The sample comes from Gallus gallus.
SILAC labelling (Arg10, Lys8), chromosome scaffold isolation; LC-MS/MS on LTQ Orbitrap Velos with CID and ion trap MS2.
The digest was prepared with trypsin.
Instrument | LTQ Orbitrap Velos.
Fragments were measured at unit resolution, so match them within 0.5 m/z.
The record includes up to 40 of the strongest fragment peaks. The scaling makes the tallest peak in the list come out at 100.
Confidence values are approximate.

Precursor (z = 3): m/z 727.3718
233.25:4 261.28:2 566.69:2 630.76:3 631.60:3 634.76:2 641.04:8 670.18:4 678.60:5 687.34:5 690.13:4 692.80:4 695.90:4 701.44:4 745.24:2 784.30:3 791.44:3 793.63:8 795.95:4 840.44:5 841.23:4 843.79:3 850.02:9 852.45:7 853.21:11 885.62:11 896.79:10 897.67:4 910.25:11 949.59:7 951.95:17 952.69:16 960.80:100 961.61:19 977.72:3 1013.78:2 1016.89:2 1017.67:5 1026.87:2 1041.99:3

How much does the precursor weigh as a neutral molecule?
The expression (m/z − 1.00728) × 3 evaluates to 2179.094 Da.

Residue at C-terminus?
K (lysine).

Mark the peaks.
y10++ (630.76), y15++ (910.25), y16++ +T (960.80), b2 +FI (261.28), b7 (791.44), a2 (233.25)

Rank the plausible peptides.
1. FITDNTVEERIVERAEMK - very strong, 99%

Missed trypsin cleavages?
Yes; the enzyme missed 2, after R10 and R14.